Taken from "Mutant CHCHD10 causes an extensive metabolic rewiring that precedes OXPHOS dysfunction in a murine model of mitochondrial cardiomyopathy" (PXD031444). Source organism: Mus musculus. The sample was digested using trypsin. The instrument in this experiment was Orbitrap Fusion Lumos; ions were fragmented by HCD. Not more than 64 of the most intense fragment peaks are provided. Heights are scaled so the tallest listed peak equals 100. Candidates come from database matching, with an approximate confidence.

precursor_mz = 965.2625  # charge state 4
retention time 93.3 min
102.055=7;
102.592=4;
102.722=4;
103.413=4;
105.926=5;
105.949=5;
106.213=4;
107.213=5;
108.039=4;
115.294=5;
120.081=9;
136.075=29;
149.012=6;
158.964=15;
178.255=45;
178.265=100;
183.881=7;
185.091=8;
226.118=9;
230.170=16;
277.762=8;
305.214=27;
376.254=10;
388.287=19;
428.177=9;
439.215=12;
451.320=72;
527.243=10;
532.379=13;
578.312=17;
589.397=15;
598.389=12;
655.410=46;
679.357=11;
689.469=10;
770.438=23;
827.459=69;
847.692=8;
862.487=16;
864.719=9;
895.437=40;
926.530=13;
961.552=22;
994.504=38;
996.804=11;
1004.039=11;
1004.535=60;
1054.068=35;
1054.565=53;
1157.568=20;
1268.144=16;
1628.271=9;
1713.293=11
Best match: [TMTpro]-ASN[Deamidated]TSEVYFDGVK[TMTpro]VPSENVLGEVGDGFK[TMTpro]
Probability correct: 95%
Formula: C154[13C]21H272N34[15N]6O56 | Theoretical neutral mass: 3857.0193 Da | Bonds covered: 14 of 27 | Organism: Mus musculus | Observed mass: 3857.021 Da
Peaks accounted for:
m/z 451.320: y(1)
m/z 598.389: y(2)
m/z 655.410: y(3)
m/z 770.438: y(4)
m/z 827.459: y(5)
m/z 926.530: y(6)
m/z 376.254: b(1)
m/z 578.312: b(3)
m/z 679.357: b(4)
m/z 895.437: b(6)
m/z 994.504: b(7)
m/z 1157.568: b(8)
m/z 1004.535: b(13)²⁺
m/z 1054.068: b(14)²⁺
m/z 185.091: internal-PS
m/z 428.177: internal-PSEN
m/z 527.243: internal-PSENV
m/z 532.379: internal-VK[TMTpro]
m/z 589.397: internal-GVK[TMTpro]
m/z 102.055: imm(E)
m/z 120.081: imm(F)
m/z 136.075: imm(Y)
m/z 305.214: tag ion
m/z 1054.565: b(14)²⁺ isotope